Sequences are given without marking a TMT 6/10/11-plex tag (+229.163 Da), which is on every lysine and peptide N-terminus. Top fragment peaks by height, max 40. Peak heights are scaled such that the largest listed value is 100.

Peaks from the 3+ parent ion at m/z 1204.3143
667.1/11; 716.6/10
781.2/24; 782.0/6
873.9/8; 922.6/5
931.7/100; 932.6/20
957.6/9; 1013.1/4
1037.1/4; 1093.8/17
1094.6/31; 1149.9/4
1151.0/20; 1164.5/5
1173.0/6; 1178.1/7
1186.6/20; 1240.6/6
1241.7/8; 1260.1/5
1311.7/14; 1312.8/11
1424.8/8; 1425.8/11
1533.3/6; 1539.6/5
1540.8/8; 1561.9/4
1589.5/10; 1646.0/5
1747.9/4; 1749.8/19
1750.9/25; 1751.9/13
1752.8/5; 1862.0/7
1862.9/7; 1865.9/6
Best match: SIKETSVEVEWDPLDIAFETWEIIFR [0.90]
Modifications: only the fixed ones
Elemental formula: C163[13C]8H258N34[15N]2O49
Theoretical neutral mass: 3609.9012 Da
Bonds covered: 10 of 25
Interpreted peaks: b12^2 at 931.7, b15^2 at 1094.6, y14+i at 1750.9, b10^2 at 781.2, b17^2 or b7-NH3 at 1186.6, b16^2 at 1151.0, y14 at 1749.8, y10 at 1311.7, y10+i at 1312.8, b8^2 at 667.1, b9^2 at 716.6, b11^2 at 873.9, y11 at 1424.8, b12 at 1862.0, b12+i at 1862.9, y9 at 1240.6, b18^2 at 1260.1, b14^2 at 1037.1

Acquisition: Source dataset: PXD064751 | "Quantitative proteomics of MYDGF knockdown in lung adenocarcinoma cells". The sample derives from Homo sapiens. Digestion was done with trypsin. Precursors were fragmented using CID; instrument: Orbitrap Fusion Lumos. MS2 resolution: low (0.5 m/z tolerance).